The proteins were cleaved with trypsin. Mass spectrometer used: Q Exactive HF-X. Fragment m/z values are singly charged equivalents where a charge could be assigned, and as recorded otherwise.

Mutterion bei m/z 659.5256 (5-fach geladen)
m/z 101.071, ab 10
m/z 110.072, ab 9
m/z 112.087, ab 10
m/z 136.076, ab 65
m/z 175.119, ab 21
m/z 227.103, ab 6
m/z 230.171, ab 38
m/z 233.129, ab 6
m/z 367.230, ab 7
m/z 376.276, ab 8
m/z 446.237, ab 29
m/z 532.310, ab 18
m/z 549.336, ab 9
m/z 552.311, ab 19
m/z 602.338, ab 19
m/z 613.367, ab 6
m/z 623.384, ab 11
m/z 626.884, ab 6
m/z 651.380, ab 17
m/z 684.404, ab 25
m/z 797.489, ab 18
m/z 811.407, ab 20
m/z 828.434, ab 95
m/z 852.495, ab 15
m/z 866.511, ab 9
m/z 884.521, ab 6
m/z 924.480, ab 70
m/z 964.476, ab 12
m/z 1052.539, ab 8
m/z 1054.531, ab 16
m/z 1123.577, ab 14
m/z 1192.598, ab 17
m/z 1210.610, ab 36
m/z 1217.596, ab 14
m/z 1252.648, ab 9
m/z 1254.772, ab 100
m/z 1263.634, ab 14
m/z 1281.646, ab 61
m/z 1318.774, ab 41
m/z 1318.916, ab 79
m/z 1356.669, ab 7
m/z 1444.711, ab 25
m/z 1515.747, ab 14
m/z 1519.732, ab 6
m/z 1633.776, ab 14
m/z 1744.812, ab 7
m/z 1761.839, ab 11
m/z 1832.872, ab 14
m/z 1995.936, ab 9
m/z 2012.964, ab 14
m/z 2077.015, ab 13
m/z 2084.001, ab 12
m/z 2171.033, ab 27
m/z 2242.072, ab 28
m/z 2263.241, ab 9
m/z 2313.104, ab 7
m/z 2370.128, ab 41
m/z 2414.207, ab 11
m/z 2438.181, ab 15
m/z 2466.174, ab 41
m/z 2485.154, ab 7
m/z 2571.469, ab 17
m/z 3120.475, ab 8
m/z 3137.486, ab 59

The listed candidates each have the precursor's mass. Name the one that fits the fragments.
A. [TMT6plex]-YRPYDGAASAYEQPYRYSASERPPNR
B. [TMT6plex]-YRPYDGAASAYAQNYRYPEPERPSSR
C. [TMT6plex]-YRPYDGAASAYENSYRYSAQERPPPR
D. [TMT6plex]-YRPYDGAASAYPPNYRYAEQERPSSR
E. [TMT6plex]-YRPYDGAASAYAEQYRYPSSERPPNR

Choice B, [TMT6plex]-YRPYDGAASAYAQNYRYPEPERPSSR.

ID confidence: 0.99
Matched peaks: y7 at 828.434, b5 at 924.480, imm Y at 136.076, b10 at 1281.646, y21 at 2370.128, b19 at 2466.174, intact tag at 230.171, b9 at 1210.610, y4 at 446.237, y19 at 2242.072, y18 at 2171.033, b11 at 1444.711, y1 at 175.119, y7-NH3 at 811.407, y5 at 602.338, b2-NH3 at 532.310, b9-H2O at 1192.598, y9 at 1054.531, a19 at 2438.181, b10-H2O at 1263.634, b8 at 1123.577, b12 at 1515.747, y15-NH3 at 1832.872, y10 at 1217.596, y16 at 2012.964, y13-NH3 at 1633.776, b16 at 2077.015, y17 at 2084.001, b6-NH3 at 964.476, y14-NH3 at 1761.839, imm R-NH3 at 112.087, imm Q at 101.071, b2 at 549.336, y16-NH3 at 1995.936, b7 at 1052.539, y20 at 2313.104, y22 at 2485.154, y11-NH3 at 1356.669, y12-NH3 at 1519.732, int. PE at 227.103